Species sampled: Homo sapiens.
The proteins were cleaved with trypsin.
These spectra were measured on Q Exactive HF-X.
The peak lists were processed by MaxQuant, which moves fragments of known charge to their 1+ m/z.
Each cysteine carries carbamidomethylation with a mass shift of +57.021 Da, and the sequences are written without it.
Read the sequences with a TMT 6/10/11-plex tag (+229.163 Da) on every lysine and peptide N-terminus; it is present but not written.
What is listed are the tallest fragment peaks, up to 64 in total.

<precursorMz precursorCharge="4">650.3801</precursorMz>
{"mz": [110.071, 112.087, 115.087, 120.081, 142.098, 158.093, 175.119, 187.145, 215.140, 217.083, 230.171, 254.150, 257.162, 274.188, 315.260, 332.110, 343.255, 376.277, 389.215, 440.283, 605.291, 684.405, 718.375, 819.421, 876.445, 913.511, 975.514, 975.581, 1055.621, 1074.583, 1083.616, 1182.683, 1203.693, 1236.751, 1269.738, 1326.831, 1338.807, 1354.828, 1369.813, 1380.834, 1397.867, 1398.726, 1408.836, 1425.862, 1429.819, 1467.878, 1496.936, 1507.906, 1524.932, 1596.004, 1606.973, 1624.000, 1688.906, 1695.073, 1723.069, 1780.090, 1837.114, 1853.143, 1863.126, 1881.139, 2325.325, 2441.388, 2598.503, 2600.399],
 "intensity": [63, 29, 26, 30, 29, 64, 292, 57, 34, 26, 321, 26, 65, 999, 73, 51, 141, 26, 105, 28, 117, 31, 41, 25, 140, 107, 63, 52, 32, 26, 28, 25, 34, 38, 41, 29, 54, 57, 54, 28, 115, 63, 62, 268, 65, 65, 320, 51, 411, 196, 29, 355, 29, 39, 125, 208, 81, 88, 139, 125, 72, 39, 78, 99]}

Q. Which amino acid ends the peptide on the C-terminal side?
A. It is arginine (R).

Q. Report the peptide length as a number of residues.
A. Residue count: 20.

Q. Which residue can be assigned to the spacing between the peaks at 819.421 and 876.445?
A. Observed difference: 57.024. Matching residue: glycine (G). Residue mass: 57.021.

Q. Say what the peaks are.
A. imm(R-NH3) = 112.087, y1-NH3 = 158.093, y1 = 175.119, internal TI-CO = 187.145, internal TI = 215.140, internal TD = 217.083, intact tag = 230.171, y2-NH3 = 257.162, y2 = 274.188, a1 = 315.260, internal TDD = 332.110, b1 = 343.255, y3 = 389.215, y5 = 605.291, y6 = 718.375, y7 = 819.421, y8 = 876.445, y9 = 975.514, y10 = 1074.583, b19-H2O^2+ = 1203.693, b7-NH3 = 1236.751, a8 = 1326.831, b8 = 1354.828, a9 = 1397.867, b9-NH3 = 1408.836, b9 = 1425.862, a10 = 1496.936, b10-NH3 = 1507.906, b10 = 1524.932, a11 = 1596.004, b11-NH3 = 1606.973, b11 = 1624.000, a12 = 1695.073, b12 = 1723.069, b13 = 1780.090, a14 = 1853.143, b14-H2O = 1863.126, b14 = 1881.139, b18 = 2325.325, parent = 2598.503

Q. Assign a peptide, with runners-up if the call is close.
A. LPGRENKTAVVVGTITDDVR
How sure: 0.99